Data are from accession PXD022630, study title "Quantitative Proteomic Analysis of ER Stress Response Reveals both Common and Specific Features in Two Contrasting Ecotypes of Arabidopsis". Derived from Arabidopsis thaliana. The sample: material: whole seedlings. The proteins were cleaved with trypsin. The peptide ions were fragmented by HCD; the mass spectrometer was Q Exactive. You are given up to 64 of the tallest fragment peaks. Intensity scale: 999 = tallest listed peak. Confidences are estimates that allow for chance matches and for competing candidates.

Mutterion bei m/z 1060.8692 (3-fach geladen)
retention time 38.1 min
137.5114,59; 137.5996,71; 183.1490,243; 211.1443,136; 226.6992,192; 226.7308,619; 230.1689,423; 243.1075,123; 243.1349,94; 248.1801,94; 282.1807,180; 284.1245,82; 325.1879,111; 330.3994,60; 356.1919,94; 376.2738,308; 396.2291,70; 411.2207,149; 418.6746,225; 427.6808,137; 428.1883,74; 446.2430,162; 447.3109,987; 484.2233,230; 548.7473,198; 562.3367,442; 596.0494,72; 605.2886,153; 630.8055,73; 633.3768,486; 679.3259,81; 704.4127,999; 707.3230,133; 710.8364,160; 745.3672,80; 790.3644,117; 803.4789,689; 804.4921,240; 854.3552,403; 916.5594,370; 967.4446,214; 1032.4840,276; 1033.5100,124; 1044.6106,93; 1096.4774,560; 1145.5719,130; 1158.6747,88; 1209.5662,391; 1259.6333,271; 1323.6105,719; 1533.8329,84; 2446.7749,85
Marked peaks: y1 376.2738; y2 447.3109; y3 562.3367; y4 633.3768; y5 704.4127; y6 803.4789; y7 916.5594; y8 1044.6106; y9 1158.6747; b2 446.2430; b4 707.3230; b5 854.3552; b6 967.4446; b7 1096.4774; b8 1209.5662; b9 1323.6105; b5-CH4SO 790.3644; b7-CH4SO 1032.4840; b8-CH4SO 1145.5719; a4 679.3259; internal PL-CO 183.1490; internal PL 211.1443; internal NQ 243.1075; internal LE 243.1349; internal PLA 282.1807; internal INP 325.1879; internal NQL 356.1919; internal NPLA 396.2291; internal PLAE 411.2207; intact tag 230.1689; y6 isotope 804.4921
Proposed sequence: [TMT6plex]-TDC[Carbamidomethyl]TM[Oxidation]LEINPLAETSTNQLVAADAK[TMT6plex]
Conf.: 99%
Modified residues: a TMT 6/10/11-plex tag on the N-terminus, carbamidomethylation on C3, oxidation on M5 and a TMT 6/10/11-plex tag on K25 | Molecular formula: C128[13C]8H228N32[15N]2O48S2 | Calculated mass: 3179.6096 Da | Mass error: -7.5 ppm | Matched intensity: 75% | Neutral mass: 3179.586 Da | Residues the ladder does not order: T1-D2, C3-T4, P10-T16